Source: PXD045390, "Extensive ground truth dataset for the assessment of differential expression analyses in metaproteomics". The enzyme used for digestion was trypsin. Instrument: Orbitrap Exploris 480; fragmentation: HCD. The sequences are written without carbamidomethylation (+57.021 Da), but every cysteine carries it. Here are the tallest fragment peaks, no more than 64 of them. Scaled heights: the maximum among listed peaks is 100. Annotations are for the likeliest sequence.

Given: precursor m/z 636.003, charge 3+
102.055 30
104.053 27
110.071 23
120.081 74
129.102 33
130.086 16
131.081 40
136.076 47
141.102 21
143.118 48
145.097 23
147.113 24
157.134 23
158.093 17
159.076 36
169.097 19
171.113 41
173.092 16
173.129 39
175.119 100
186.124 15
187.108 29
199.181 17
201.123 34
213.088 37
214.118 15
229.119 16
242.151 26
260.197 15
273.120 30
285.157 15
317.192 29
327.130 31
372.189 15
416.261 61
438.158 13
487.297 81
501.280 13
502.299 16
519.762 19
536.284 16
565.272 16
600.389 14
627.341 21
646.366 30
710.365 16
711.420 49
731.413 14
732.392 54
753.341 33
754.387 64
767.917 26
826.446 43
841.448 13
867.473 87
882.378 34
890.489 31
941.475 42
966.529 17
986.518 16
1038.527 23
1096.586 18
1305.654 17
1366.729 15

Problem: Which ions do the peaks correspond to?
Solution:
imm. E	102.055
imm. H	110.071
imm. F	120.081
a2	131.081
y1-NH3	158.093
b2	159.076
y1	175.119
b3	273.120
int. ANV	285.157
b4	372.189
y5	646.366
y12++	732.392
y13++	767.917
y7	890.489
y11	1366.729

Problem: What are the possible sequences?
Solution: SANVAPPHELPFPFNIR
Reliability: very high, 99%

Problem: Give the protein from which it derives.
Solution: Diheme cytochrome c (cycG, Q1MJL6, Rhizobium johnstonii), residues 153 to 169; it is shared, with other genes numbering 7.